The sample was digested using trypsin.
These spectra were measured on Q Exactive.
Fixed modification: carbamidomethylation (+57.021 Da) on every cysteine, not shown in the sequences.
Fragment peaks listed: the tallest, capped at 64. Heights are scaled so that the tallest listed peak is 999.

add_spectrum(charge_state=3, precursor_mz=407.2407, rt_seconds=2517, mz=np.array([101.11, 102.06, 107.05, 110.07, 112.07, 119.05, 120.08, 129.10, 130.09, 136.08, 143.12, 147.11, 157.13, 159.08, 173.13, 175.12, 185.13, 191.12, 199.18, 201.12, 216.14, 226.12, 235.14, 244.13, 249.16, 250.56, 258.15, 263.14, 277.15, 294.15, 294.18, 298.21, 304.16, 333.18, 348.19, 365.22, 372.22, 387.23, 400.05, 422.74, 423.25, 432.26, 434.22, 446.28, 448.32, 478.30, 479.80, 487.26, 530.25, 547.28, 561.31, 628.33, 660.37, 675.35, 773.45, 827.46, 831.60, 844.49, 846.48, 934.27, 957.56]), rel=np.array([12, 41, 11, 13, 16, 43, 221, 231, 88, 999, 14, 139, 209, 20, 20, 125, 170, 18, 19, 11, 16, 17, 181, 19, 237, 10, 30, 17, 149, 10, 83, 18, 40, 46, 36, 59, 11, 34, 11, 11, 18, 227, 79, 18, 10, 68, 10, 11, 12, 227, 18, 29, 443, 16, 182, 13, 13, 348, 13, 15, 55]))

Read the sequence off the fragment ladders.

For precursor m/z 407.2407 and charge 3+: neutral mass 1218.700 Da.

The y series is read from the C-terminus and starts from water plus a proton (19.018):
y1 175.12: +156.10 = R
y2 304.16: +129.04 = E
y3 432.26: +128.10 = K
y4 547.28: +115.02 = D
y5 660.37: +113.09 = L/I
y6 773.45: +113.08 = L/I
y7 844.49: +71.04 = A
y8 957.56: +113.07 = L/I
Last y ion to whole peptide (MH+): 262.15 = a gap that may be V + Y (this step gives no order)

From these steps alone: <262.15>LALLDKER. L is written for L/I.

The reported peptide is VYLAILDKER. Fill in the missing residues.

262.15 = VY (calculated 262.132)
Total: 1218.697 Da calculated, 1218.700 Da from the precursor.

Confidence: secure
Peak assignments: 101.11 is imm K, 102.06 is imm E, 136.08 is imm Y, 157.13 is internal LA-28, 175.12 is y(1), 185.13 is internal LA, 216.14 is internal DK-28, 235.14 is a(2), 244.13 is internal DK, 249.16 is internal YL-28, 258.15 is internal KE, 263.14 is b(2), 277.15 is internal YL, 298.21 is internal LAI, 304.16 is y(2), 348.19 is internal YLA, 387.23 is y(6)(2+), 422.74 is y(7)(2+), 432.26 is y(3), 530.25 is y(4)-17, 547.28 is y(4), 660.37 is y(5), 773.45 is y(6), 827.46 is y(7)-17, 844.49 is y(7), 957.56 is y(8)